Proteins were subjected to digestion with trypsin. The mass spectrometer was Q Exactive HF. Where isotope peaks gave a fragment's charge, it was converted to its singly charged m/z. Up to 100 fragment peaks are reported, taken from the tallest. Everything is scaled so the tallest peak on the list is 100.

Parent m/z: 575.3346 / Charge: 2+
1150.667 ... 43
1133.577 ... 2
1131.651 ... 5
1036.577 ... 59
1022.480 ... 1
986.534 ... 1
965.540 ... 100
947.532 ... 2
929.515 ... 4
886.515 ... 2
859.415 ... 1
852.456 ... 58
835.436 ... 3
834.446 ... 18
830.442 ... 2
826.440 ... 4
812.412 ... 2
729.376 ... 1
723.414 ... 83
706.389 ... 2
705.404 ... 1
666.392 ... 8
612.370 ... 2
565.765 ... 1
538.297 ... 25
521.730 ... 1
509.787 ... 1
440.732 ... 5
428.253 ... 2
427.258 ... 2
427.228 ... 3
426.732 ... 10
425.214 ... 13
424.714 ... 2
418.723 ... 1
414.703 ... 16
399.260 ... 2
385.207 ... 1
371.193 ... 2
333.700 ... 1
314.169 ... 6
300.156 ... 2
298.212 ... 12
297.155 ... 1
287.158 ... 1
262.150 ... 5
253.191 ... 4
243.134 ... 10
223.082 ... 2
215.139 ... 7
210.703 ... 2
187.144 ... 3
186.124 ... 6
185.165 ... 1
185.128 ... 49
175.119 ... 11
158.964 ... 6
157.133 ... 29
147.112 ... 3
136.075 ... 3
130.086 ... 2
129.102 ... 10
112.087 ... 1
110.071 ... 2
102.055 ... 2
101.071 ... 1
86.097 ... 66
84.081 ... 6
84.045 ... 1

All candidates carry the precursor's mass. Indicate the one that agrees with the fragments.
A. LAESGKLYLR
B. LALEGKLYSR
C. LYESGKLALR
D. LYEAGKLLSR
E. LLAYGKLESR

The answer is B.

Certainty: near certain
Identified fragments:
y1	175.119
y2	262.150
y3	425.214
y4	538.297
y5	666.392
y5 2+	333.700
y6	723.414
y7	852.456
y7 2+	426.732
y8	965.540
y9	1036.577
b2	185.128
b3	298.212
b4	427.258
b6	612.370
y6-H2O	705.404
y6-NH3	706.389
y7-H2O	834.446
y7-NH3	835.436
y8-H2O	947.532
y9-H2O 2+	509.787
a2	157.133
a4	399.260
internal GK	186.124
internal LE-CO	215.139
internal LE	243.134
internal LEG	300.156
internal ALE	314.169
internal ALEG	371.193
internal LEGK	428.253
immonium E-H2O	84.045
immonium K-NH3	84.081
immonium L/I	86.097
immonium E	102.055
immonium R-NH3	112.087
immonium Y	136.075